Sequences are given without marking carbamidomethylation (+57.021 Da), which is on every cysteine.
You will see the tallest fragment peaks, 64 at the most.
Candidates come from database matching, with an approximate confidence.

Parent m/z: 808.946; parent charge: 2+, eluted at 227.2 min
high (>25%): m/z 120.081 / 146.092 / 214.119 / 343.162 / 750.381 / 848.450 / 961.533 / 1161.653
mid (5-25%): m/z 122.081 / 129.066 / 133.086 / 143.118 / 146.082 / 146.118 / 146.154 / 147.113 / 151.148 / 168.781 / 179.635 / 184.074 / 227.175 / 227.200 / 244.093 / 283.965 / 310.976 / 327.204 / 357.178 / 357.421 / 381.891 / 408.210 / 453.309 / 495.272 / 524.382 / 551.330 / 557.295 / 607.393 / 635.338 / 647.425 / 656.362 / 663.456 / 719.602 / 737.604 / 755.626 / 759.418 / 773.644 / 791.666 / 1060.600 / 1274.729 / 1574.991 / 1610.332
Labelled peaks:
* 147.113 = y1 +K
* 408.210 = y4 +SSS
* 635.338 = y6 +NL
* 848.450 = y8 +NV
* 961.533 = y9 +I
* 1060.600 = y10 +V
* 1161.653 = y11 +T
* 1274.729 = y12 +L
* 759.418 = y14^2 +NE
* 214.119 = b2 +VN
* 343.162 = b3 +E
* 557.295 = b5 +LT
* 656.362 = b6 +V
* 327.204 = int. VIN
* 357.178 = int. NEL
Proposed peptide: VNELTVINVNLSSSK
Match confidence: 99%
Modified residues: none; Chemical formula: C69H121N19O25; Theoretical neutral mass: 1615.8781 Da; Share of listed intensity explained: 39%; Cleavages seen: 10 of 14; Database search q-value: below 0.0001; Observed mass: 1615.877 Da; Order not fixed by the main ion series: N8-V9, N10-L11

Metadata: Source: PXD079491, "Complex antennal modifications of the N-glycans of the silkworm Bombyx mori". Sample organism: Bombyx mori. The sample: extract: HILIC glycopeptide enrichment, trypsin in-solution digest. Protease for the digest: trypsin. Instrument used: Q Exactive HF. Fragmentation used: HCD.